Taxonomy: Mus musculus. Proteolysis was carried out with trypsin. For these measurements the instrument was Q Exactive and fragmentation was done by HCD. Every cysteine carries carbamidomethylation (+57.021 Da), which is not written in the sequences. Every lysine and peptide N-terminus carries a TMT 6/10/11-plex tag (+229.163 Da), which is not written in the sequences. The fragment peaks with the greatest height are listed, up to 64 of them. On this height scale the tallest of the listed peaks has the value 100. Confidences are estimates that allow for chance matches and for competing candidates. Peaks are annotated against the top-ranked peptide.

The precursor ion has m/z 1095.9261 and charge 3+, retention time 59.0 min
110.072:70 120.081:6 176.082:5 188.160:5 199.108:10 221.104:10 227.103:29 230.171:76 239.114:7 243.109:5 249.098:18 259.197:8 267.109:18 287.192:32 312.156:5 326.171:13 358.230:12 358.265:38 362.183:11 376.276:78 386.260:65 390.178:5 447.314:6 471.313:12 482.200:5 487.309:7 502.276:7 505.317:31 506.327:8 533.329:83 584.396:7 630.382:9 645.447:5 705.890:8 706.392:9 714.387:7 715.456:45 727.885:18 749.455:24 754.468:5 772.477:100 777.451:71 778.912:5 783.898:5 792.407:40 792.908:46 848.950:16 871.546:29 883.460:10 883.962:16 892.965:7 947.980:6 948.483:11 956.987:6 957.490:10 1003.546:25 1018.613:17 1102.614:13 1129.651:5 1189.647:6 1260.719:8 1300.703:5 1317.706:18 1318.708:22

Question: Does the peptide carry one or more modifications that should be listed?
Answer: Negative.

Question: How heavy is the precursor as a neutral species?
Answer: Neutral mass: 3284.756 Da; formula: (m/z − 1.00728) × 3.

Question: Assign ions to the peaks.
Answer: 772.48 [y5], 533.33 [b3], 376.28 [y1], 230.17 [cleaved tag], 777.45 [b5], 110.07 [imm. H], 386.26 [b2], 792.91 [b12 2+ M+1], 715.46 [y4], 792.41 [b12 2+], 358.27 [a2], 287.19 [b1], 505.32 [y2], 227.10 [internal PE], 871.55 [y6], 1003.55 [b7], 749.46 [a5], 1318.71 [b10 M+1], 267.11 [internal HE], 249.10 [internal HE-H2O], 727.89 [b11 2+], 1317.71 [b10], 1018.61 [y7], 883.96 [b14-H2O 2+ M+1], 848.95 [b13 2+], 326.17 [internal PEV], 1102.61 [b8], 358.23 [y4 2+], 948.48 [b15-H2O 2+ M+1], 883.46 [b14-H2O 2+], 957.49 [b15 2+ M+1], 199.11 [internal PE-CO], 630.38 [b4], 1260.72 [y9], 259.20 [a1], 239.11 [internal HE-CO], 487.31 [y2-H2O], 120.08 [imm. F], 956.99 [b15 2+], 1189.65 [b9], 947.98 [b15-H2O 2+], 390.18 [internal NQF], 243.11 [internal NQ], 754.47 [y5-H2O], 1129.65 [y8-NH3], 482.20 [internal SQHE], 783.90 [b12-NH3 2+]

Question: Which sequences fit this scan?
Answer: {"GVFPFPEVSQHELSEINQFVGPLEK": 0.99}

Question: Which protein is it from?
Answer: Complex I assembly factor ACAD9, mitochondrial (Acad9, Q8JZN5), residues 56 to 80.

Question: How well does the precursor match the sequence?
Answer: The theoretical m/z is 1095.9235, which gives an error of +2.4 ppm.